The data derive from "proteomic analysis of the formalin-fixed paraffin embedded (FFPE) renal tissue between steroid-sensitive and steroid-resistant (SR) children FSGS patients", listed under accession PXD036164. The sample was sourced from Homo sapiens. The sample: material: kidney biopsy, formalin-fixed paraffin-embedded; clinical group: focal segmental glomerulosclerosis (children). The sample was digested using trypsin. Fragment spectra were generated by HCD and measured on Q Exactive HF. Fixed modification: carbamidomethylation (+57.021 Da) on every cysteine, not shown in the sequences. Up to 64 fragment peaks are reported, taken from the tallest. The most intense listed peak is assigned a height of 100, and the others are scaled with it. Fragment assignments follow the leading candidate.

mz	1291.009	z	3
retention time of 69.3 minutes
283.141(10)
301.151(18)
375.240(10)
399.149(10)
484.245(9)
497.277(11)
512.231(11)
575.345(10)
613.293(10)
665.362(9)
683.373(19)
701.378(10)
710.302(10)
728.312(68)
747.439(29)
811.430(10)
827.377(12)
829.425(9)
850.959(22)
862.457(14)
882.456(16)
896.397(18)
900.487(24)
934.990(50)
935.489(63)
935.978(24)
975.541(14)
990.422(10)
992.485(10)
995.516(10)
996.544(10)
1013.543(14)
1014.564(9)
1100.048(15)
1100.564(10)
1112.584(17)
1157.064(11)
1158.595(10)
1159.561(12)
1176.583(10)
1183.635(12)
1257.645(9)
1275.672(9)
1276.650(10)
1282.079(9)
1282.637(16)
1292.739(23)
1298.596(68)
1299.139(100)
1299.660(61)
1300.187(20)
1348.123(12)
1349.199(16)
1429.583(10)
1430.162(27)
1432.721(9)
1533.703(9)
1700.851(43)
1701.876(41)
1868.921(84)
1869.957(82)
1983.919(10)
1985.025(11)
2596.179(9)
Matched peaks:
375.240  y(3) +LSR
575.345  y(5) +TV
747.439  y(7) +AT
862.457  y(8) +D
975.541  y(9) +L
1112.584  y(10) +H
1183.635  y(11) +A
1700.851  y(16)
850.959  y(16)++
934.990  y(18)++ +PA
992.485  y(19)++ +D
1157.064  y(22)++ +DLT
301.151  b(3) +K(+27.99)GS
701.378  b(7)
829.425  b(8) +Q
900.487  b(9) +A
1013.543  b(10) +I
1275.672  b(12) +YV
283.141  b(3)-H2O
497.277  b(5)-H2O
683.373  b(7)-H2O
811.430  b(8)-H2O
882.456  b(9)-H2O
996.544  b(10)-NH3
1158.595  b(11)-H2O
1869.957  b(18)-H2O
935.489  b(18)-H2O++
935.978  b(18)-NH3++
1985.025  b(19)-H2O
399.149  internal PADD
512.231  internal PADDL
Peptide matches:
#1 K(+27.99)GSITSVQAIYVPADDLTDPAPATTFAHLDATTVLSR - very low